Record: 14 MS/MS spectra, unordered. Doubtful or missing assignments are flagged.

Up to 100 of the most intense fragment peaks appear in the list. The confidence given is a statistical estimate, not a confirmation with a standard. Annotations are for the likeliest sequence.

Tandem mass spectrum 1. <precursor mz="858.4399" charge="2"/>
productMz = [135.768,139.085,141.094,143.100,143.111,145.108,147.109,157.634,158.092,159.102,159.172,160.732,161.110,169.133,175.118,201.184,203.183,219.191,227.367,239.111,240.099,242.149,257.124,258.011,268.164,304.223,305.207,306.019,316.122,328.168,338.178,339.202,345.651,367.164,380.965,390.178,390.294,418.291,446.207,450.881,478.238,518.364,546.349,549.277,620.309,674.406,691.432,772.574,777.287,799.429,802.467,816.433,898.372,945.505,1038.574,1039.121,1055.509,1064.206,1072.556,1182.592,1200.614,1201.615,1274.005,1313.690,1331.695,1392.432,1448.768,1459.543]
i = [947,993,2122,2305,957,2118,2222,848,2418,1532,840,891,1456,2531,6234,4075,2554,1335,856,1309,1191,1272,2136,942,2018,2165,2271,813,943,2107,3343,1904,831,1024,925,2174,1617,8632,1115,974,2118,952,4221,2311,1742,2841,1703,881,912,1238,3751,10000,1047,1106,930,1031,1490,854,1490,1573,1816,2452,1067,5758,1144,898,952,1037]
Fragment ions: 175.118 = y(1), 338.178 = y(2), 418.291 = b(1), 546.349 = b(2), 674.406 = b(3), 802.467 = b(4), 158.092 = y(1)-NH3, 478.238 = y(4)-H3PO4, 549.277 = y(5)-H3PO4, 620.309 = y(6)-H3PO4, 816.433 = y(8)-H3PO4, 390.294 = a(1), 242.149 = int VAA, 268.164 = int PVA, 305.207 = whole tag
Proposed sequence: (+304.21)-LQQQPVAAAS(+79.97)YR
Probability correct: 0.99

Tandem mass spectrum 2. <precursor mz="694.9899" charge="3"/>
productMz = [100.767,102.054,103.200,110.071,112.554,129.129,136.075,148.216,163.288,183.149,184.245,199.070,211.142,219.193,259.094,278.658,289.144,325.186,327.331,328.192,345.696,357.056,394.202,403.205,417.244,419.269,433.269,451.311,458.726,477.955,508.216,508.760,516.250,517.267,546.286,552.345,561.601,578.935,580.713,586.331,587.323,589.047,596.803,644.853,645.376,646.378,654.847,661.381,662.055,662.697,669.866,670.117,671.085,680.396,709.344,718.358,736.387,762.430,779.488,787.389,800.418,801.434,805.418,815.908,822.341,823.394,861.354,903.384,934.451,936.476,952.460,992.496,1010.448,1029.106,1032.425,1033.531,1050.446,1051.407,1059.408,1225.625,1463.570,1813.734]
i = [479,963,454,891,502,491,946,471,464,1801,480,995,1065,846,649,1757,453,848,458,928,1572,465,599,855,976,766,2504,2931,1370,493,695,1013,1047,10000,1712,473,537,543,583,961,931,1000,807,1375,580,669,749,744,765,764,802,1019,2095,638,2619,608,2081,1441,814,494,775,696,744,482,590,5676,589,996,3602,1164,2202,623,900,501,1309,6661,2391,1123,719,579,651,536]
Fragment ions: 417.244 = y(3), 546.286 = y(4), 709.344 = y(5), 823.394 = y(6), 936.476 = y(7), 1033.531 = y(8), 517.267 = y(8)²⁺, 433.269 = b(1), 1050.446 = b(6), 736.387 = b(4)-H3PO4, 903.384 = b(5)-H2O, 952.460 = b(6)-H3PO4, 1032.425 = b(6)-H2O, 183.149 = int PL-CO, 211.142 = int PL, 325.186 = int PLN, 102.054 = imm. E, 136.075 = imm. Y
Proposed sequence: (+304.21)-QS(+79.97)SFSEPLNYELER
Probability correct: 0.55
Alternatives: (+304.21)-QSS(+79.97)FSEPLNYELER (0.45)
Same sequence; the site is what is uncertain.

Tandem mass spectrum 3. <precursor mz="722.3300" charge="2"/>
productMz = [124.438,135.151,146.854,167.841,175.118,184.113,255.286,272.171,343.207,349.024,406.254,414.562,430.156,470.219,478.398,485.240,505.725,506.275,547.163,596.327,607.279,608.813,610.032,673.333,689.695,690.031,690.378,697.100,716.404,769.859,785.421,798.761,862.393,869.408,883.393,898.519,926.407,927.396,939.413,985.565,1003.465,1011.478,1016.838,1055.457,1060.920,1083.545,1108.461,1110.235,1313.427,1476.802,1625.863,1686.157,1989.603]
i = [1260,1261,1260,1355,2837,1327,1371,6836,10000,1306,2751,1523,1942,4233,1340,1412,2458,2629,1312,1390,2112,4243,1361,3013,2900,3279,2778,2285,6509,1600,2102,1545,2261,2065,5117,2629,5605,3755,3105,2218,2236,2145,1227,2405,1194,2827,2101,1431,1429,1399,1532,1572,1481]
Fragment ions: 175.118 = y(1), 272.171 = y(2), 343.207 = y(3), 506.275 = y(4), 716.404 = y(6), 883.393 = y(7), 785.421 = y(7)-H3PO4, 898.519 = y(8)-H3PO4, 608.813 = y(12)-H3PO4²⁺, 430.156 = b(5)-H2O, 1003.465 = b(10)-H3PO4, 673.333 = precursor-H3PO4²⁺
Proposed sequence: (+42.01)-SSGSSLS(+79.97)PLYAPR
Probability correct: 0.99

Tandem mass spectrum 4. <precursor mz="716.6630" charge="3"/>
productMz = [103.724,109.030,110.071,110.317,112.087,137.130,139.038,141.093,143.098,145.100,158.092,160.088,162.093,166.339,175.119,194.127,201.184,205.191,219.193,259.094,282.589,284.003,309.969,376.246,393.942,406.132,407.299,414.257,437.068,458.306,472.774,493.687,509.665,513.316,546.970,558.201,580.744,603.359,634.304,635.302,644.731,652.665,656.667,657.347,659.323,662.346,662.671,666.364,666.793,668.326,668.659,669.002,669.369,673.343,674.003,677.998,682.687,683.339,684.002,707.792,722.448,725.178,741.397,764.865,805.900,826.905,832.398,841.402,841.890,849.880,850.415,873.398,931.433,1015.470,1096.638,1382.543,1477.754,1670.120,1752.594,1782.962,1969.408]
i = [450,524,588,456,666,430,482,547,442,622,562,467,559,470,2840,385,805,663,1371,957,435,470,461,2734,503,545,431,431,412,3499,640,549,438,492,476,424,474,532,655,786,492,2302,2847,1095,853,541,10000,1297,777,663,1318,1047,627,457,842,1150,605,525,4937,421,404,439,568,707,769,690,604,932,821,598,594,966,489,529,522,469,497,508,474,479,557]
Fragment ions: 175.119 = y(1), 458.306 = y(4), 931.433 = y(8), 376.246 = b(1), 513.316 = b(2), 666.793 = b(8)²⁺, 158.092 = y(1)-NH3, 669.369 = b(4)-H3PO4, 684.002 = precursor-H3PO4³⁺, 110.071 = imm. H, 112.087 = imm. R-NH3
Proposed sequence: (+304.21)-AHS(+79.97)SFRM(+15.99)DENDGLLR
Probability correct: 0.60
Alternatives: (+304.21)-AHSS(+79.97)FRM(+15.99)DENDGLLR (0.40)
Same sequence; the site is what is uncertain.

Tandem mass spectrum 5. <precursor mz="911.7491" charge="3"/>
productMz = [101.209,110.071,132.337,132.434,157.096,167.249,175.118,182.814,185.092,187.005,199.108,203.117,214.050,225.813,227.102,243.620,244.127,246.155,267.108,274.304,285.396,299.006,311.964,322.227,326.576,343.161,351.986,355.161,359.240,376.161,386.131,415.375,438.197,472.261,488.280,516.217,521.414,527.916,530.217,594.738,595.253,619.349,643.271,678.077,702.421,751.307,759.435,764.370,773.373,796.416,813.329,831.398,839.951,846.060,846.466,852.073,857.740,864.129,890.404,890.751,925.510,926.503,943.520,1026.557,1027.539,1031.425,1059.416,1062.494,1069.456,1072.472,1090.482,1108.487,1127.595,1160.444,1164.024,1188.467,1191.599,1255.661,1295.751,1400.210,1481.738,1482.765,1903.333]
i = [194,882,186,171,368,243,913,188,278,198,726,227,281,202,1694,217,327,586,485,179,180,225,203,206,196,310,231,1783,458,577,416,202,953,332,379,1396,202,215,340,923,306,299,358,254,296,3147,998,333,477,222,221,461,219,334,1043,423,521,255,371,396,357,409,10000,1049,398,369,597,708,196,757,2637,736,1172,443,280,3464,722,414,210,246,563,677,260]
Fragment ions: 175.118 = y(1), 246.155 = y(2), 359.240 = y(3), 488.280 = y(4), 702.421 = y(6), 759.435 = y(7), 846.466 = y(8), 943.520 = y(9), 472.261 = y(9)²⁺, 1191.599 = y(11), 773.373 = y(14)²⁺, 267.108 = b(2), 595.253 = b(5), 1059.416 = b(9), 530.217 = b(9)²⁺, 1188.467 = b(10), 594.738 = b(10)²⁺, 643.271 = b(11)²⁺, 925.510 = y(9)-H2O, 926.503 = y(9)-NH3, 1026.557 = y(10)-CH4SO, 1127.595 = y(11)-CH4SO, 1255.661 = y(12)-CH4SO, 764.370 = y(14)-H2O²⁺, 751.307 = b(7)-H3PO4, 376.161 = b(7)-H3PO4²⁺, 1090.482 = b(10)-H3PO4, 813.329 = b(14)-H2O²⁺, 1031.425 = a(9), 890.404 = precursor-CH4SO³⁺, 157.096 = int PS-CO, 185.092 = int PS, 199.108 = int EP-CO, 227.102 = int EP, 343.161 = int PSGT, 355.161 = int PEQ, 110.071 = imm. H
Proposed sequence: (+42.01)-SHGDRSS(+79.97)PLEPEQTM(+15.99)PSGTIEIAR
Probability correct: 0.75
Alternatives: (+42.01)-SHGDRS(+79.97)SPLEPEQTM(+15.99)PSGTIEIAR (0.15)
Same sequence; the site is what is uncertain.

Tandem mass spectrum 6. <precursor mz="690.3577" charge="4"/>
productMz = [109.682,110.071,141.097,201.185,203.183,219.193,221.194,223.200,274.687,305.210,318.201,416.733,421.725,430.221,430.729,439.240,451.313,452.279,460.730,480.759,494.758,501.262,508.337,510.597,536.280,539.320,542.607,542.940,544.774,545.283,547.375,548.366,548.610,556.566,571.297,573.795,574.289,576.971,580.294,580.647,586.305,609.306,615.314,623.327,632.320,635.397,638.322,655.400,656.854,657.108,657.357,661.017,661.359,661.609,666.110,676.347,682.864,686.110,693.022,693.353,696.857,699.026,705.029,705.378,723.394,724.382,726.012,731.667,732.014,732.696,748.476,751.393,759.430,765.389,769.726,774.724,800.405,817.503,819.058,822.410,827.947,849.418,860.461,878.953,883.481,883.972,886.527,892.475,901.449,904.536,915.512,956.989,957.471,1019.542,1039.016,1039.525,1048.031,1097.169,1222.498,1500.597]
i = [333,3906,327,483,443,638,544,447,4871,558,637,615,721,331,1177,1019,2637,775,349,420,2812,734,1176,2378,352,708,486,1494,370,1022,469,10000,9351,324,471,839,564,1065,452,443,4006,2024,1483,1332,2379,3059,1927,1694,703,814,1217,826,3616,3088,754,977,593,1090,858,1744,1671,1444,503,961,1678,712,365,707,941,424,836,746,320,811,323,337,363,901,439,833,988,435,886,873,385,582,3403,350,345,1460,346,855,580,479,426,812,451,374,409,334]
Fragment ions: 451.313 = y(1), 548.366 = y(2), 274.687 = y(2)²⁺, 635.397 = y(3), 318.201 = y(3)²⁺, 748.476 = y(4), 615.314 = y(8)²⁺, 769.726 = y(18)³⁺, 452.279 = b(1), 723.394 = b(4), 860.461 = b(5), 430.729 = b(5)²⁺, 494.758 = b(6)²⁺, 545.283 = b(7)²⁺, 573.795 = b(8)²⁺, 623.327 = b(9)²⁺, 696.857 = b(10)²⁺, 765.389 = b(11)²⁺, 510.597 = b(11)³⁺, 822.410 = b(12)²⁺, 548.610 = b(12)³⁺, 878.953 = b(13)²⁺, 586.305 = b(13)³⁺, 817.503 = y(5)-H3PO4, 904.536 = y(6)-H3PO4, 705.378 = b(4)-H2O, 421.725 = b(5)-H2O²⁺, 536.280 = b(7)-H2O²⁺, 956.989 = b(15)-H3PO4²⁺, 686.110 = precursor-NH3⁴⁺, 110.071 = imm. H, 305.210 = whole tag
Proposed sequence: (+304.21)-FSPSHQTGVFHNLSS(+79.97)LSPK(+304.21)
Probability correct: 0.80
Alternatives: (+304.21)-FSPSHQTGVFHNLS(+79.97)SLSPK(+304.21) (0.15)
Same sequence; the site is what is uncertain.

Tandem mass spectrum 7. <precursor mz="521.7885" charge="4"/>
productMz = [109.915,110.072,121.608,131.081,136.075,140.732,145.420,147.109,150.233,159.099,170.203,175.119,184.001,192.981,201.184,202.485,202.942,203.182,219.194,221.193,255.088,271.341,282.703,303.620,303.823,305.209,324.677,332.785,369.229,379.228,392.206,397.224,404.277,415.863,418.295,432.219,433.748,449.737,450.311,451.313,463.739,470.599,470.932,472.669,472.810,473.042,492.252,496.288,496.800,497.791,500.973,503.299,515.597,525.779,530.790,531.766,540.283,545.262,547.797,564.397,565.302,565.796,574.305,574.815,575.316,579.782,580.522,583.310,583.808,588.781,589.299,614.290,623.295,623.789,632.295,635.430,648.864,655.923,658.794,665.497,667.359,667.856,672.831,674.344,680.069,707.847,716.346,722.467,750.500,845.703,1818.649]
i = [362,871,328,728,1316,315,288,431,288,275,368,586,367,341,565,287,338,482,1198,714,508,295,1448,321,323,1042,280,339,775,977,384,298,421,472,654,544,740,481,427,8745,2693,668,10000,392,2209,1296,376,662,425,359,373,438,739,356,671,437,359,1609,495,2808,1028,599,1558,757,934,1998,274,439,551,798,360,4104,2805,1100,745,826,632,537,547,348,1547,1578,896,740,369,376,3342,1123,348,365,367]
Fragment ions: 451.313 = y(1), 564.397 = y(2), 282.703 = y(2)²⁺, 635.430 = y(3), 722.467 = y(4), 463.739 = b(6)²⁺, 545.262 = b(7)²⁺, 588.781 = b(8)²⁺, 632.295 = b(9)²⁺, 379.228 = b(5)-H3PO4²⁺, 496.288 = b(7)-H3PO4²⁺, 579.782 = b(8)-H2O²⁺, 583.310 = b(9)-H3PO4²⁺, 623.295 = b(9)-H2O²⁺, 623.789 = b(9)-NH3²⁺, 672.831 = b(10)-H2O²⁺, 716.346 = b(11)-H2O²⁺, 136.075 = imm. Y, 305.209 = whole tag, 583.808 = b(9)-H3PO4²⁺ 13C
Proposed sequence: (+304.21)-RAGS(+79.97)VAYSSVSAIK(+304.21)
Probability correct: 0.98

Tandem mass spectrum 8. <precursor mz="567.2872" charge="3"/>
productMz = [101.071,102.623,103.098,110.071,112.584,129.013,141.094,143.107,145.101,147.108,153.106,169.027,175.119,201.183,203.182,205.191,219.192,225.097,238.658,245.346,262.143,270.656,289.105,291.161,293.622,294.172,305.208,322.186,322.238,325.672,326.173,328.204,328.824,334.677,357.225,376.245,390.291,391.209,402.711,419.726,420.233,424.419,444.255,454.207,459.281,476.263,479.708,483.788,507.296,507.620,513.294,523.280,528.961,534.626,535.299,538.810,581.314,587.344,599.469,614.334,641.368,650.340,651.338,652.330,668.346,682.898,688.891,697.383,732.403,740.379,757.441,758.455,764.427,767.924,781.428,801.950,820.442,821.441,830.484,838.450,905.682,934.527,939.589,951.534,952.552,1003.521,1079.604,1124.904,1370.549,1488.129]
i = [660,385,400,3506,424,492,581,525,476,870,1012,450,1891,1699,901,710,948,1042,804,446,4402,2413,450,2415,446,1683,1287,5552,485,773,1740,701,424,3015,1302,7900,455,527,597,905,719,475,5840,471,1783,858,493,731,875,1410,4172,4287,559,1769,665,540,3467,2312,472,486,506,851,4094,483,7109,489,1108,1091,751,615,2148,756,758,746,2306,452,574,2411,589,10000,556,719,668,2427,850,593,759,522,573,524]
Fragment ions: 175.119 = y(1), 376.245 = b(1), 523.280 = b(2), 651.338 = b(3), 764.427 = b(4), 821.441 = b(5), 934.527 = b(6), 357.225 = y(3)-H3PO4, 444.255 = y(4)-H3PO4, 581.314 = y(5)-H3PO4, 291.161 = y(5)-H3PO4²⁺, 668.346 = y(6)-H3PO4, 334.677 = y(6)-H3PO4²⁺, 781.428 = y(7)-H3PO4, 838.450 = y(8)-H3PO4, 419.726 = y(8)-H3PO4²⁺, 951.534 = y(9)-H3PO4, 476.263 = y(9)-H3PO4²⁺, 459.281 = b(2)-CH4SO, 587.344 = b(3)-CH4SO, 757.441 = b(5)-CH4SO, 534.626 = precursor-H3PO4³⁺, 225.097 = int SH, 101.071 = imm. Q, 110.071 = imm. H, 305.208 = whole tag
Proposed sequence: (+304.21)-AM(+15.99)QLGLSHSLS(+79.97)R
Probability correct: 0.90
Alternatives: (+304.21)-AM(+15.99)QLGLSHS(+79.97)LSR (0.10)
Same sequence; the site is what is uncertain.

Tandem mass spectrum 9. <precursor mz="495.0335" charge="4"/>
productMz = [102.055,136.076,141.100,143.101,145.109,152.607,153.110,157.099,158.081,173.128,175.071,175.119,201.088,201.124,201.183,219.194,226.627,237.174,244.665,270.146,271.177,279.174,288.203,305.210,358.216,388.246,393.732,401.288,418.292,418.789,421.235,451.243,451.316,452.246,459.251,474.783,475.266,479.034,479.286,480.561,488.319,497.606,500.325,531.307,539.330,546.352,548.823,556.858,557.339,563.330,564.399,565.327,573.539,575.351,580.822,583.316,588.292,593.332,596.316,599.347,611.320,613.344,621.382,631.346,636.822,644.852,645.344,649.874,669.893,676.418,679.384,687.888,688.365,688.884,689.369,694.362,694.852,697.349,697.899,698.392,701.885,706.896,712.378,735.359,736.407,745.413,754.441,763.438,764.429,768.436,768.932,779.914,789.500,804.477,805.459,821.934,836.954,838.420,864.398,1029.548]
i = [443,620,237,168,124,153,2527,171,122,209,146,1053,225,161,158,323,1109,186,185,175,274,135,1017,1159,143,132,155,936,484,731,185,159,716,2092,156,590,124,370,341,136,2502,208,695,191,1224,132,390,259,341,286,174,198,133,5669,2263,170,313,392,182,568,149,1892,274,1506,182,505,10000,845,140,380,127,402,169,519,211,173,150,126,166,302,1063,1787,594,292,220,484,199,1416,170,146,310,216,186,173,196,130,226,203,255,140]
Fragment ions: 175.119 = y(1), 288.203 = y(2), 401.288 = y(3), 488.319 = y(4), 244.665 = y(4)²⁺, 575.351 = y(5), 1029.548 = y(9), 593.332 = y(10)²⁺, 649.874 = y(11)²⁺, 706.896 = y(12)²⁺, 763.438 = y(13)²⁺, 452.246 = b(1), 565.327 = b(2), 474.783 = b(5)²⁺, 580.822 = b(7)²⁺, 645.344 = b(8)²⁺, 701.885 = b(9)²⁺, 271.177 = y(2)-NH3, 557.339 = y(5)-H2O, 279.174 = y(5)-H2O²⁺, 779.914 = b(11)-H2O²⁺, 836.954 = b(12)-NH3²⁺, 479.034 = precursor-CH4SO⁴⁺, 173.128 = int IS-CO, 175.071 = int SS, 201.124 = int IS, 102.055 = imm. E, 305.210 = whole tag, 479.286 = precursor-CH4SO⁴⁺ 13C
Proposed sequence: (+304.21)-M(+15.99)INIRPDEISSIIR
Probability correct: 0.99

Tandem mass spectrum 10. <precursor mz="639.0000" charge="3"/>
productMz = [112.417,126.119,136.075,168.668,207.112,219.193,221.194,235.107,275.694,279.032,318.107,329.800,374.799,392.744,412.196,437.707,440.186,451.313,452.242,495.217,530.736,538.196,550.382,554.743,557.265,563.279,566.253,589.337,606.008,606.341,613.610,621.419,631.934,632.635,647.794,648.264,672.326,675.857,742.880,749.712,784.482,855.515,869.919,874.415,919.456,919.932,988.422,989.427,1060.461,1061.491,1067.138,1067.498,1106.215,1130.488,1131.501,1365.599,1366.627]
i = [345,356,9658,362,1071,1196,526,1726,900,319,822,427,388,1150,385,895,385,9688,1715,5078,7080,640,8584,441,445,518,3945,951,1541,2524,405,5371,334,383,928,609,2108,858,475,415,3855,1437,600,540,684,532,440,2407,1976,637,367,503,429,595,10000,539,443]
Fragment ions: 451.313 = y(1), 550.382 = y(2), 275.694 = y(2)²⁺, 784.482 = y(4), 392.744 = y(4)²⁺, 1131.501 = b(7), 566.253 = b(7)²⁺, 1365.599 = b(9), 648.264 = a(3), 606.341 = precursor-H3PO4³⁺, 207.112 = int AY-CO, 235.107 = int AY, 136.075 = imm. Y
Proposed sequence: (+304.21)-GM(+15.99)S(+79.97)RADLAYVK(+304.21)
Probability correct: 0.35
Alternatives: (+304.21)-GM(+15.99)S(+79.97)RADLYAVK(+304.21) (0.15); another sequence or form (0.50)
The peaks leave doubt about the order of one residue pair.

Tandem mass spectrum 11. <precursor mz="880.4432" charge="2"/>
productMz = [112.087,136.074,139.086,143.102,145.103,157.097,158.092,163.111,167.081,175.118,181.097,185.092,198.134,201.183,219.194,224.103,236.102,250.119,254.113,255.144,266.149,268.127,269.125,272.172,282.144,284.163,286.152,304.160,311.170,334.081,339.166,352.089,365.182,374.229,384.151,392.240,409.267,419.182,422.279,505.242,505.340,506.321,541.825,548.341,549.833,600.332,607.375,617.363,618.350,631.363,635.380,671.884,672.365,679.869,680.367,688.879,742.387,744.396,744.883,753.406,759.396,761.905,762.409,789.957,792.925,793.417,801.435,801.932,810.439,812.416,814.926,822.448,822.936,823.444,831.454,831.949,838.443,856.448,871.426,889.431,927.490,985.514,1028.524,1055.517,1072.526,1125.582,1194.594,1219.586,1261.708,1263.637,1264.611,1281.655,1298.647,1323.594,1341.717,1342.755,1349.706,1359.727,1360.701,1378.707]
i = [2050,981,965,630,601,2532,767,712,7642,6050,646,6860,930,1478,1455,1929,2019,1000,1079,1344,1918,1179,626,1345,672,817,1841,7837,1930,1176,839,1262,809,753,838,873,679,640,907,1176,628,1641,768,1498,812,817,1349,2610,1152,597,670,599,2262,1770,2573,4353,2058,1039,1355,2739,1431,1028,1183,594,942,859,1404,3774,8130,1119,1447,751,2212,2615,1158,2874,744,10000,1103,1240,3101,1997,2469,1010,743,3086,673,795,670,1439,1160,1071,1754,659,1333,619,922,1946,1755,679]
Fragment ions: 175.118 = y(1), 304.160 = y(2), 419.182 = y(3), 392.240 = b(1), 548.341 = b(2), 1341.717 = b(8), 158.092 = y(1)-NH3, 286.152 = y(2)-H2O, 1028.524 = y(8)-NH3, 617.363 = b(3)-H3PO4, 679.869 = b(9)-H3PO4²⁺, 744.396 = b(10)-H3PO4²⁺, 831.454 = precursor-H3PO4²⁺, 871.426 = precursor-H2O²⁺, 112.087 = imm. R-NH3, 136.074 = imm. Y, 680.367 = b(9)-H3PO4²⁺ 13C
Proposed sequence: (+304.21)-SRS(+79.97)PPLRYDER
Probability correct: 0.98

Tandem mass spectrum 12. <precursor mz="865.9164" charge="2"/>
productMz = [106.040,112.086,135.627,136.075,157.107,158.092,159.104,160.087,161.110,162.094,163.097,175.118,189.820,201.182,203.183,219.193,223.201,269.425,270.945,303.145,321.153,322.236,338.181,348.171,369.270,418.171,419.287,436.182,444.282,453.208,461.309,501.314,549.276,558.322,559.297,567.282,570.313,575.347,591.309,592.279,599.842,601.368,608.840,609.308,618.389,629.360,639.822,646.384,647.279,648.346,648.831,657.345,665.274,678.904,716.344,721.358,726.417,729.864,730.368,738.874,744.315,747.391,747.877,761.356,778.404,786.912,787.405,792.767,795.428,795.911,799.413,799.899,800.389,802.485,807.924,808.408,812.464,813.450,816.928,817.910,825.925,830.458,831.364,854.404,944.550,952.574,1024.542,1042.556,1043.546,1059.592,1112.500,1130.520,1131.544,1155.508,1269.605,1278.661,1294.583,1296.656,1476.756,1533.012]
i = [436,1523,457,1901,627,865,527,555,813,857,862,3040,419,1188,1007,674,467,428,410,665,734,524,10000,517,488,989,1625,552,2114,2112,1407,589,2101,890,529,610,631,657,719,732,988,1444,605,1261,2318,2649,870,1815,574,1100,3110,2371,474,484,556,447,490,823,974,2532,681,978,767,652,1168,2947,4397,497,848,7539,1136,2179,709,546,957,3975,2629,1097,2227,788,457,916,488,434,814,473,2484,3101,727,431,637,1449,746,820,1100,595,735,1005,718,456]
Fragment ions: 175.118 = y(1), 338.181 = y(2), 453.208 = y(3), 609.308 = y(4), 461.309 = b(1), 575.347 = b(3), 646.384 = b(4), 639.822 = b(9)²⁺, 157.107 = y(1)-H2O, 158.092 = y(1)-NH3, 321.153 = y(2)-NH3, 436.182 = y(3)-NH3, 591.309 = y(4)-H2O, 592.279 = y(4)-NH3, 501.314 = b(2)-NH3, 558.322 = b(3)-NH3, 629.360 = b(4)-NH3, 726.417 = b(5)-NH3, 812.464 = b(6)-H3PO4, 1024.542 = b(8)-H3PO4, 648.346 = b(10)-H3PO4²⁺, 729.864 = b(11)-H3PO4²⁺, 816.928 = precursor-H3PO4²⁺, 647.279 = int PDRDY, 112.086 = imm. R-NH3, 136.075 = imm. Y, 730.368 = b(11)-H3PO4²⁺ 13C
Proposed sequence: (+304.21)-RGGAPS(+79.97)PDRDYR
Probability correct: 0.99

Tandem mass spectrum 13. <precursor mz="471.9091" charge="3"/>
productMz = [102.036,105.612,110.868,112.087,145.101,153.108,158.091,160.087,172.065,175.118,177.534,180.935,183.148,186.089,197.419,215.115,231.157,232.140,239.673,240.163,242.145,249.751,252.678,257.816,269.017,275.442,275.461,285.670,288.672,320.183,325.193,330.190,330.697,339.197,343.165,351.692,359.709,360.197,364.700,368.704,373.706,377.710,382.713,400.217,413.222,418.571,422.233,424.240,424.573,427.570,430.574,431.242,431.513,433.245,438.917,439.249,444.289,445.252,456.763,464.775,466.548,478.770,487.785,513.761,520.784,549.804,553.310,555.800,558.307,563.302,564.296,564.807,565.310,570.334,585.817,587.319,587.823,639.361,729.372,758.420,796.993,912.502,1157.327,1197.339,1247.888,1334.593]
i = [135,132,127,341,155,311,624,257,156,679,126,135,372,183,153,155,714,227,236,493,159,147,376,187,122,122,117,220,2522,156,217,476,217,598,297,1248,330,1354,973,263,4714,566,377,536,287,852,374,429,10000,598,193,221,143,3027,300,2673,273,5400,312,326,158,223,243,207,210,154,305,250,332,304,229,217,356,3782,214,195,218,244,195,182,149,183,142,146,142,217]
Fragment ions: 175.118 = y(1), 232.140 = y(2), 360.197 = y(3), 570.334 = y(5), 285.670 = y(5)²⁺, 231.157 = b(1)²⁺, 288.672 = b(2)²⁺, 339.197 = b(3)²⁺, 158.091 = y(1)-NH3, 215.115 = y(2)-NH3, 553.310 = y(5)-NH3, 639.361 = y(6)-H3PO4, 320.183 = y(6)-H3PO4²⁺, 330.190 = b(3)-H2O²⁺, 373.706 = b(4)-H3PO4²⁺, 422.233 = b(5)-H3PO4²⁺, 478.770 = b(6)-H3PO4²⁺, 439.249 = precursor-H3PO4³⁺, 112.087 = imm. R-NH3
Proposed sequence: (+304.21)-RDTS(+79.97)PIQGR
Probability correct: 0.95

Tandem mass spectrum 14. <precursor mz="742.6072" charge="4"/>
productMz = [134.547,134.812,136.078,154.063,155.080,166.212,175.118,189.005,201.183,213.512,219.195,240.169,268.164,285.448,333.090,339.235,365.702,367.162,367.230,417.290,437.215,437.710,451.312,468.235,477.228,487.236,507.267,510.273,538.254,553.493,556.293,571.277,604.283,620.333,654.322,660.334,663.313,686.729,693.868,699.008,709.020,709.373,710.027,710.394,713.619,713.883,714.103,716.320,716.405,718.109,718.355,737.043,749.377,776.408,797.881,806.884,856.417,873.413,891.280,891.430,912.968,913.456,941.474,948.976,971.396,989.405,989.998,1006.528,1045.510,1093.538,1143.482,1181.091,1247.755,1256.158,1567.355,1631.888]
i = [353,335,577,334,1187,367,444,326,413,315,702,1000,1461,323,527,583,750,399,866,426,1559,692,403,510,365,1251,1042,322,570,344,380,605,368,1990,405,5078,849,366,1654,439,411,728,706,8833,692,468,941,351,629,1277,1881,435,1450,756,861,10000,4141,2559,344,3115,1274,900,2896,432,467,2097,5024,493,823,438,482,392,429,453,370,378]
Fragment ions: 175.118 = y(1), 620.333 = y(6), 749.377 = y(7), 487.236 = y(9)²⁺, 806.884 = y(15)²⁺, 538.254 = y(15)³⁺, 856.417 = y(16)²⁺, 571.277 = y(16)³⁺, 912.968 = y(17)²⁺, 941.474 = y(18)²⁺, 989.998 = y(19)²⁺, 660.334 = y(19)³⁺, 507.267 = b(2), 989.405 = b(6), 1143.482 = b(8), 797.881 = y(15)-H2O²⁺, 663.313 = b(4)-H3PO4, 776.408 = b(5)-H3PO4, 891.430 = b(6)-H3PO4, 971.396 = b(6)-H2O, 1045.510 = b(8)-H3PO4, 948.976 = b(16)-H3PO4²⁺, 718.109 = precursor-H3PO4⁴⁺, 155.080 = int PG, 268.164 = int PGI, 367.230 = int PGIV, 718.355 = precursor-H3PO4⁴⁺ 13C
Proposed sequence: (+304.21)-SDS(+79.97)SLDPGIVPSRPSDSHEGTTSVR
Probability correct: 0.65
Alternatives: (+304.21)-SDSS(+79.97)LDPGIVPSRPSDSHEGTTSVR (0.30)
Same sequence; the site is what is uncertain.

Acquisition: The sample material stems from Phaeodactylum tricornutum. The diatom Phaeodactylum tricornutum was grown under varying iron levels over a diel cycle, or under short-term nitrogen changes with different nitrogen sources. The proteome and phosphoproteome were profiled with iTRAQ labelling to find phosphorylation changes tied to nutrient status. The digest was prepared with trypsin. Spectrometer: LTQ Orbitrap Velos.